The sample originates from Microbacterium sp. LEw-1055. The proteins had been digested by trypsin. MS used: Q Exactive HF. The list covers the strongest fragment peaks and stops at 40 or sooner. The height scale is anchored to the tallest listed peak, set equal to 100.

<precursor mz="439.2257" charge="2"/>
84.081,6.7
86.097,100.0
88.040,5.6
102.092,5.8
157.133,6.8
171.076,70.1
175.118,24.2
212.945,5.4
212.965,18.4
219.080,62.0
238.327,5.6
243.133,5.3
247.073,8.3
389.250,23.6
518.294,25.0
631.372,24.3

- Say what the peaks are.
  86.097 = immonium L/I, 219.080 = a2, 518.294 = y4, 631.372 = y5, 175.118 = y1, 389.250 = y3, 247.073 = b2, 88.040 = a1, 243.133 = IE internal

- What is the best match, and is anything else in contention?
  DMIETLR
Reliability: almost certain